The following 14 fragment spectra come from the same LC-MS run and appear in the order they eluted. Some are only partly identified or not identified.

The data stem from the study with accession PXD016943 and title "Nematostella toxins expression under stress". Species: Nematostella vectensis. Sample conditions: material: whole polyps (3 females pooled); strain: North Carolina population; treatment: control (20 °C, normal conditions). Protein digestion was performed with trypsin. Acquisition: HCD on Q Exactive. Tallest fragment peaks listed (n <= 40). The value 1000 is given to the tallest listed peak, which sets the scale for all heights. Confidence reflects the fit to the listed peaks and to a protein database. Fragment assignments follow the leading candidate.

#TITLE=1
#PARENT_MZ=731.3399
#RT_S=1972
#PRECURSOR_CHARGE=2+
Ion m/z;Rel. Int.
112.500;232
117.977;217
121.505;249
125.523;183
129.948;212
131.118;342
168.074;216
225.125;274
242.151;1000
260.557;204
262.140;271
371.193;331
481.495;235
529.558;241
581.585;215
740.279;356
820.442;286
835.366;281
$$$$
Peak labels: {"b2-17": 225.13, "b2": 242.15, "y2": 262.14, "b3": 371.19, "y7": 835.37}
Suggested sequence: LQEQQNEAMQDK (probable, 90%)
Calculated monoisotopic mass: 1460.6566 Da
Precursor neutral mass: 1460.665 Da

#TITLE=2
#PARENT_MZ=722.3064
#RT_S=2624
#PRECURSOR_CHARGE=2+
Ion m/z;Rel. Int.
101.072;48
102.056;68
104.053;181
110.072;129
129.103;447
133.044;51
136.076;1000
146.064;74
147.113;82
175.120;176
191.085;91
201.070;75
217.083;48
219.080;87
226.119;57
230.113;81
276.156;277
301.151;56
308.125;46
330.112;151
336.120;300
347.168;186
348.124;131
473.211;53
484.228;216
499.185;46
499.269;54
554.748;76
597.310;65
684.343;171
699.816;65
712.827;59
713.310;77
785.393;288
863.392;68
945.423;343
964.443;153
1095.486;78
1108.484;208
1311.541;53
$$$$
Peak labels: {"immonium H": 110.07, "immonium C(cam)": 133.04, "immonium Y": 136.08, "y1": 175.12, "a3": 308.13, "b3": 336.12, "y3": 347.17, "y8^2": 473.21, "y4": 484.23, "b4": 499.19, "y9^2": 554.75, "y5": 597.31, "y6": 684.34, "y7": 785.39, "y8": 945.42, "y9": 1108.48, "y11-17": 1311.54}
Suggested sequence: DGYYC[+57.0215]TSIHGDR (confident, 99%)
Calculated monoisotopic mass: 1442.5885 Da
Precursor neutral mass: 1442.598 Da

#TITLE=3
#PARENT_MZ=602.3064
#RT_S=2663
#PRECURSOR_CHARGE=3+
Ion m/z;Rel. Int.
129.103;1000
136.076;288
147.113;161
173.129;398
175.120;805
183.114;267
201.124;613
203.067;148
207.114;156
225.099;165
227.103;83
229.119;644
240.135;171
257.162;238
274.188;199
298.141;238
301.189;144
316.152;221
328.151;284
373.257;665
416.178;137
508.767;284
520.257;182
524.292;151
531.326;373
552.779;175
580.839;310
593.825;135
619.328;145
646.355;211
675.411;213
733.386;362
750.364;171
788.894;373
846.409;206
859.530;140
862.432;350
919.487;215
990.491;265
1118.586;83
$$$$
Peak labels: {"y1": 175.12, "a2": 201.12, "internal DS": 203.07, "b2": 229.12, "y2-17": 257.16, "y2": 274.19, "b3-18": 298.14, "b3": 316.15, "y3": 373.26, "y5": 531.33, "y6": 646.36, "y7": 733.39, "y14^2": 788.89, "y15^2": 846.41, "y8": 862.43, "y9": 990.49, "y10": 1118.59}
Suggested sequence: LDSLEEKQESDGTVVR (confident, 99%)
Calculated monoisotopic mass: 1803.8850 Da
Precursor neutral mass: 1803.897 Da

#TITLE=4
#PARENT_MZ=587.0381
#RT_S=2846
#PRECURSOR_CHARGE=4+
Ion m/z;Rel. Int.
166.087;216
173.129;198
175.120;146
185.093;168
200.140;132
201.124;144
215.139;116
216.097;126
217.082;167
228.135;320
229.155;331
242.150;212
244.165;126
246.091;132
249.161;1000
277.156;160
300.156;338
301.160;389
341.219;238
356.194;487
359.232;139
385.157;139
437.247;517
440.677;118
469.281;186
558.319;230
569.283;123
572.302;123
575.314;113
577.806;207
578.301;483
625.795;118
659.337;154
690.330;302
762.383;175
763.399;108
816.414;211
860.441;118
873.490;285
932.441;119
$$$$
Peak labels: {"a2": 249.16, "b2": 277.16, "y12^2": 625.80, "y19^3": 690.33}
Suggested sequence: YIDGEKEFLNEDEGTKATASK (possible, 60%)
Precursor neutral mass: 2344.123 Da

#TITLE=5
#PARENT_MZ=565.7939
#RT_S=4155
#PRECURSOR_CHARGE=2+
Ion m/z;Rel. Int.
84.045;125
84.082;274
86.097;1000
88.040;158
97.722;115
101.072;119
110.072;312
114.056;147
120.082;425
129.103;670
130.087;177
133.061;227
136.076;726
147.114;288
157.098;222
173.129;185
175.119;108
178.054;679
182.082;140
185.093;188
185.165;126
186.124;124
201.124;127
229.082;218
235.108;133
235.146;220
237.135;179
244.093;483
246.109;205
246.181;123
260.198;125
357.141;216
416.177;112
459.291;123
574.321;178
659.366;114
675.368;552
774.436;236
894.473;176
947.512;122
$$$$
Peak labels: {"immonium Q-17": 84.05, "immonium K-17": 84.08, "immonium L/I": 86.10, "immonium D": 88.04, "immonium Q": 101.07, "b1": 114.06, "y1-18": 129.10, "y1-17": 130.09, "y1": 147.11, "b2": 229.08, "y2": 260.20, "b3": 357.14, "internal TDAQ": 416.18, "y4": 459.29, "y5": 574.32, "y6": 675.37, "y7": 774.44}
Suggested sequence: [+42.0106]-ADQVTDAQIK (confident, 99%)
Calculated monoisotopic mass: 1129.5615 Da
Precursor neutral mass: 1129.573 Da

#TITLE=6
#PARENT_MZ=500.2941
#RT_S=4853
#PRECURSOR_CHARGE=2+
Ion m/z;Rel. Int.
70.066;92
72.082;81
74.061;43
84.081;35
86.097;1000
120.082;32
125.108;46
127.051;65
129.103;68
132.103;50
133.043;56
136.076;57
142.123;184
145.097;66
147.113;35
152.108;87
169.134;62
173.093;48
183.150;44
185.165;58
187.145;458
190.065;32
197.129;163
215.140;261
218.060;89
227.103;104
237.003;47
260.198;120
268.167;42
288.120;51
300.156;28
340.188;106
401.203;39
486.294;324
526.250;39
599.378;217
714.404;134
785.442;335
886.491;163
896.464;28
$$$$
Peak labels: {"immonium P": 70.07, "immonium T": 74.06, "immonium K-17": 84.08, "immonium L/I": 86.10, "y1-18": 129.10, "internal TA-28": 145.10, "y1": 147.11, "internal TA": 173.09, "a2": 187.15, "b2-18": 197.13, "b2": 215.14, "internal PE": 227.10, "y2": 260.20, "b3-18": 268.17, "internal TAD": 288.12, "internal ADL": 300.16, "internal LPE": 340.19, "b4": 401.20, "y4": 486.29, "y5": 599.38, "y6": 714.40, "y7": 785.44, "y8": 886.49}
Suggested sequence: LTADLPELK (confident, 99%)
Calculated monoisotopic mass: 998.5648 Da
Precursor neutral mass: 998.574 Da

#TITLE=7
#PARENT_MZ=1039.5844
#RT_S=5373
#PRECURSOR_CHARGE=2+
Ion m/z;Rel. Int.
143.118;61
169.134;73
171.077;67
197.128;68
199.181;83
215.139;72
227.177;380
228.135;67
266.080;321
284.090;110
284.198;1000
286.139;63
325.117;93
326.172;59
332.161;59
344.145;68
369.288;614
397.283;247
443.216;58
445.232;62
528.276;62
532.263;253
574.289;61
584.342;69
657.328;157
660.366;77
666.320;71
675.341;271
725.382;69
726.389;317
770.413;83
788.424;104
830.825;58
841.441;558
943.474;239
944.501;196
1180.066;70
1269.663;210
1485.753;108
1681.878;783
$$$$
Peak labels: {"internal PV-28": 169.13, "internal PV": 197.13, "a2": 199.18, "b2": 227.18, "b3": 284.20, "internal PST": 286.14, "a4": 369.29, "b4": 397.28, "y5": 532.26, "y6": 660.37, "y16^2": 841.44, "y9": 943.47, "y12": 1269.66, "y14": 1485.75, "y16": 1681.88}
Suggested sequence: ILGIPVSEPTKPGEKPSTDL (probable, 90%)
Calculated monoisotopic mass: 2077.1307 Da
Precursor neutral mass: 2077.154 Da

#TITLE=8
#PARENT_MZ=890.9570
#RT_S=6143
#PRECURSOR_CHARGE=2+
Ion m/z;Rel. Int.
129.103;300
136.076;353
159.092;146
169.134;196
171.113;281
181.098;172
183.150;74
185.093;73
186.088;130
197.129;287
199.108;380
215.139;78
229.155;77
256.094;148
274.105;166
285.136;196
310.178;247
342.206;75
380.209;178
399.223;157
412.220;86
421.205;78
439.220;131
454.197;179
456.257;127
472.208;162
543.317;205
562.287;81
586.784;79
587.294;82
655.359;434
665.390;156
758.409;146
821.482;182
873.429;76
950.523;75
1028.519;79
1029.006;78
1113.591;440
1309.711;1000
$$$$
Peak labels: {"y1-18": 129.10, "immonium Y": 136.08, "internal PV-28": 169.13, "internal PT-28": 171.11, "internal PT-18": 181.10, "internal PV": 197.13, "internal PT": 199.11, "b3-18": 256.09, "b3": 274.11, "y2": 310.18, "internal EGVI": 399.22, "y3": 439.22, "b5-18": 454.20, "b5": 472.21, "y11^2": 655.36, "y5": 665.39, "y7": 821.48, "y8": 950.52, "y9": 1113.59, "y11": 1309.71}
Suggested sequence: ASDPTPVYEGVIIEYK (confident, 99%)
Calculated monoisotopic mass: 1779.8931 Da
Precursor neutral mass: 1779.899 Da

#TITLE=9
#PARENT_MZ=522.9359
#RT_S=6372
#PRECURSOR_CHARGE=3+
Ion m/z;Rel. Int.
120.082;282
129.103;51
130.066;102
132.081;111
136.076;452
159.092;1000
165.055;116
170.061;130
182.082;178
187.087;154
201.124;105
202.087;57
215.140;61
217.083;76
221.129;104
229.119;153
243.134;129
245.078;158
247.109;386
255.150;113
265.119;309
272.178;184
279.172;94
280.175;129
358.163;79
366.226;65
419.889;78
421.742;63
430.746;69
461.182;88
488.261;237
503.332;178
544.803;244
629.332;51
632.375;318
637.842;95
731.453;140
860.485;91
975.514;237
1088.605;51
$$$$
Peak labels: {"y1-18": 129.10, "immonium Y": 136.08, "immonium W": 159.09, "internal SL": 201.12, "internal ES": 217.08, "internal LD": 229.12, "internal DE": 245.08, "a2": 265.12, "internal LDE": 358.16, "y6^2": 366.23, "y7-18^2": 421.74, "y7^2": 430.75, "b3-18": 461.18, "y8^2": 488.26, "y4": 503.33, "y9^2": 544.80, "y10-17^2": 629.33, "y5": 632.38, "y10^2": 637.84, "y7": 860.49, "y8": 975.51, "y9": 1088.61}
Suggested sequence: EYWLDEVESLRK (confident, 99%)
Calculated monoisotopic mass: 1565.7726 Da
Precursor neutral mass: 1565.786 Da

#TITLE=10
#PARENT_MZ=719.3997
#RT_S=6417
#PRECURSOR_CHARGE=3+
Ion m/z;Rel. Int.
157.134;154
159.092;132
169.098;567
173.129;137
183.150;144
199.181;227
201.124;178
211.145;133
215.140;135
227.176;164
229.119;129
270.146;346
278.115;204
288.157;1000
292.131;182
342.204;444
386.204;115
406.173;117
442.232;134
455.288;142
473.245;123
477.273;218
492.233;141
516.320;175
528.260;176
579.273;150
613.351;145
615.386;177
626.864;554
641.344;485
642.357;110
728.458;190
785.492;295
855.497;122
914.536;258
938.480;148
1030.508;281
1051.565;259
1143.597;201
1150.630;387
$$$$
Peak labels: {"y3-17": 386.20, "b9-18^2": 442.23, "y4": 516.32, "y5": 615.39, "y7": 785.49, "y8": 914.54, "b10": 1030.51, "b11": 1143.60}
Suggested sequence: KLGGTVEDTELVEGLVLQQK (probable, 90%)
Calculated monoisotopic mass: 2155.1736 Da
Precursor neutral mass: 2155.177 Da

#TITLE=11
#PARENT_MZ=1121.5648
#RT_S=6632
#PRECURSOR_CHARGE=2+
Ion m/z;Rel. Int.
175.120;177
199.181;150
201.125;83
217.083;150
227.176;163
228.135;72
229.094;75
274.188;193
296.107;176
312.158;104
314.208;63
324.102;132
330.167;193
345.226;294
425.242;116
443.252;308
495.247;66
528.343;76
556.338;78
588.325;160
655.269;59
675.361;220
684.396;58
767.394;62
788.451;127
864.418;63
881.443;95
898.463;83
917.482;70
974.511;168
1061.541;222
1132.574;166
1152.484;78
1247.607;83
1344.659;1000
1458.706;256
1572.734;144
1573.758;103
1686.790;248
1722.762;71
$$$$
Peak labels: {"y1": 175.12, "a2": 199.18, "internal IS": 201.13, "internal SE": 217.08, "b2": 227.18, "internal IN": 228.14, "internal NN": 229.09, "internal ISE-18": 312.16, "b3": 314.21, "internal ISE": 330.17, "y3": 345.23, "b4-18": 425.24, "b4": 443.25, "a5": 528.34, "b5": 556.34, "y5": 588.33, "y6": 675.36, "b7-17": 767.39, "y7": 788.45, "b8-17": 881.44, "b8": 898.46, "y8": 917.48, "y9": 974.51, "y10": 1061.54, "y11": 1132.57, "y12": 1247.61, "y13": 1344.66, "y14": 1458.71, "y15": 1572.73, "y16": 1686.79}
Suggested sequence: LISEINNNPDASGELSGWGLR (confident, 99%)
Calculated monoisotopic mass: 2241.1026 Da
Precursor neutral mass: 2241.115 Da

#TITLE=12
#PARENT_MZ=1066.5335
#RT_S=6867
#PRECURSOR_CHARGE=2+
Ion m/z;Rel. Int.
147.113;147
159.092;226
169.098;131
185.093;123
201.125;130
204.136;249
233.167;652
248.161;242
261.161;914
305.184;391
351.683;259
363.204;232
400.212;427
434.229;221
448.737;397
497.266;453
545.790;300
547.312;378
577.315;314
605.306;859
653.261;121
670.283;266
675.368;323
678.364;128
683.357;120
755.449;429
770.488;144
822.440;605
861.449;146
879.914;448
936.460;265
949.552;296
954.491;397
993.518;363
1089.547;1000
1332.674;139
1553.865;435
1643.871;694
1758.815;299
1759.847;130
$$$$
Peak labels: {"y1": 147.11, "immonium W": 159.09, "internal PS": 185.09, "y2": 204.14, "a2": 233.17, "b2": 261.16, "y3": 305.18, "y4": 434.23, "y5": 547.31, "internal PSNENQ": 670.28, "y6": 675.37, "y7": 861.45, "y15^2": 879.91, "y16^2": 936.46, "y9": 1089.55, "y15": 1758.82}
Suggested sequence: LFLPSNENQPMWQLETGK (confident, 99%)
Calculated monoisotopic mass: 2131.0408 Da
Precursor neutral mass: 2131.052 Da

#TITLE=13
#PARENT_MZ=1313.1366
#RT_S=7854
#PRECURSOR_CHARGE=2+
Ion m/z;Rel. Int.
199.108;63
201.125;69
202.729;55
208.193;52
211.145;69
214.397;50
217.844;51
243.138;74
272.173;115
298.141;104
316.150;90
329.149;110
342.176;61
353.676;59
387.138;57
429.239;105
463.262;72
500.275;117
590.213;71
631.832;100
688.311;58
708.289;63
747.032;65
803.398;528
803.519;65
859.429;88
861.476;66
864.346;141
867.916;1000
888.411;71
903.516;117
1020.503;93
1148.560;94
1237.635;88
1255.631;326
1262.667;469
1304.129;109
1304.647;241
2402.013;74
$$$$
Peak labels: {"internal SL": 201.13, "y2": 272.17, "b3-18": 298.14, "b3": 316.15, "b4": 429.24, "b5": 500.28, "y11^2": 631.83, "y14^2": 803.40, "y15^2": 867.92, "y8": 903.52, "b9": 1020.50, "y22^2": 1255.63, "y11": 1262.67, "precursor-18^2": 1304.13, "precursor-17^2": 1304.65}
Suggested sequence: DSLLAYLDEPMDTEESGLAFRPR (probable, 90%)
Calculated monoisotopic mass: 2624.2428 Da
Precursor neutral mass: 2624.259 Da

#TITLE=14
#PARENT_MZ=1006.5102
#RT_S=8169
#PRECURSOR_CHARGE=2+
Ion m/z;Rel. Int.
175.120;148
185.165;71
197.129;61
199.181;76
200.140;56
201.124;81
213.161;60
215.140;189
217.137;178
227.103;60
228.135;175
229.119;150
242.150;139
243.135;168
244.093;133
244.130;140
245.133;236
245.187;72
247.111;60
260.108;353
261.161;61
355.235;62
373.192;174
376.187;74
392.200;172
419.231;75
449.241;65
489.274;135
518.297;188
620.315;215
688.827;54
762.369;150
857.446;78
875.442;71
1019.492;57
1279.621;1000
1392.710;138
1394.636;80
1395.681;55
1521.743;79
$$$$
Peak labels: {"y1": 175.12, "internal TL-18": 197.13, "internal VE-28": 201.12, "internal TL": 215.14, "a2": 217.14, "internal VE": 229.12, "internal EI": 243.14, "b2": 245.13, "internal LF": 261.16, "internal FVE": 376.19, "b3": 392.20, "internal YTLA": 449.24, "internal LFVE": 489.27, "b5": 620.32, "y15-18^2": 875.44, "y9": 1019.49, "y11": 1279.62, "y12": 1392.71, "y13": 1521.74}
Suggested sequence: MLFVEIPYTLATEEAER (probable, 90%)
Calculated monoisotopic mass: 2010.9972 Da
Precursor neutral mass: 2011.006 Da